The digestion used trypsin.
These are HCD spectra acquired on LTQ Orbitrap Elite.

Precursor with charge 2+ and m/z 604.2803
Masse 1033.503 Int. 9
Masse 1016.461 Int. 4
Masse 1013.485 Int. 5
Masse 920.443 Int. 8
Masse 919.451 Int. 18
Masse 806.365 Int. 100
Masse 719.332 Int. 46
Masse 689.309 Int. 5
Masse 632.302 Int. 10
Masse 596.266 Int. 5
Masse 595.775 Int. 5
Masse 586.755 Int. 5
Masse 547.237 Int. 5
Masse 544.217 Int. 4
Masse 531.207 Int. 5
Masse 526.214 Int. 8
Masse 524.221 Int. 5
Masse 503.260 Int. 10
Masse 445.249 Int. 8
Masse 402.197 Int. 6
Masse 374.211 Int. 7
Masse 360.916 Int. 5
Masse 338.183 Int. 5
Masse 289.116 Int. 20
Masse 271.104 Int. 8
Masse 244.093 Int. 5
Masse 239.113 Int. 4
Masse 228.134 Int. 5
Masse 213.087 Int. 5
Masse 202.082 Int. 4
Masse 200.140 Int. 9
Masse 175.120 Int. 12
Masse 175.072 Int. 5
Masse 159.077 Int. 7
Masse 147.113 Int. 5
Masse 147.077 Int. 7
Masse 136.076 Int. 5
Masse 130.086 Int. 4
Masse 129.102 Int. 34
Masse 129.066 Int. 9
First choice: SSNLSSEEQAR, probability 99%
Mods: none
Elemental formula: C46H78N16O22
Mass error: -1.3 ppm
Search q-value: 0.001
Neutral mass: 1206.546 Da
Residues whose order the peaks leave open: Q9-A10
Labelled peaks: [(806.365, "y(7)"), (719.332, "y(6)"), (289.116, "b(3)"), (919.451, "y(8)"), (175.120, "y(1)"), (632.302, "y(5)"), (503.260, "y(4)"), (1033.503, "y(9)"), (200.140, "int(NL-CO)"), (271.104, "b(3)-H2O"), (374.211, "y(3)"), (147.077, "a(2)"), (402.197, "b(4)"), (175.072, "b(2)"), (595.775, "prec-NH3 2+"), (228.134, "int(NL)"), (202.082, "int(SN)"), (1016.461, "y(9)-NH3")]